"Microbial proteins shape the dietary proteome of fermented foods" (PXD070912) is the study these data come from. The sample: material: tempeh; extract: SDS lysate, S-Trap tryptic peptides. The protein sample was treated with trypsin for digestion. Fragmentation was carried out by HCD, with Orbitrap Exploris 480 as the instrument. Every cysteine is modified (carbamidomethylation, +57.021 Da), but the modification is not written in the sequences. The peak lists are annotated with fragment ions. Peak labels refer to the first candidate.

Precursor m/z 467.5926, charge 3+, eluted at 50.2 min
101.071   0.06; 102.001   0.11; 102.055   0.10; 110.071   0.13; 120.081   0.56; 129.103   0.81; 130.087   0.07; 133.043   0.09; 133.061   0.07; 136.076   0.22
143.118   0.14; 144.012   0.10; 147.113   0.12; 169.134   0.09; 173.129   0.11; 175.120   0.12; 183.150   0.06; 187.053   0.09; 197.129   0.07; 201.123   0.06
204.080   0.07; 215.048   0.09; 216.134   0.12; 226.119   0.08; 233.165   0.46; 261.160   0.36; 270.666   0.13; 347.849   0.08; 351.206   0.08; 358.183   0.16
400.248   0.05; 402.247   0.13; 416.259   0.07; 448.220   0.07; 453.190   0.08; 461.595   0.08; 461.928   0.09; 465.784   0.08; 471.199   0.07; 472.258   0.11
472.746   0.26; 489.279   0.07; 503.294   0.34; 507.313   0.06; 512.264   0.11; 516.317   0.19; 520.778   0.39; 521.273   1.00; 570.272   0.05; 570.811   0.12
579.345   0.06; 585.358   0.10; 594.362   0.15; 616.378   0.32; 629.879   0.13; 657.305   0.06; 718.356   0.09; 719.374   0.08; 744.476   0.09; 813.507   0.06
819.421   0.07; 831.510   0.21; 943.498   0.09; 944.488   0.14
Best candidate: no confident match
Measured neutral mass: 1399.756 Da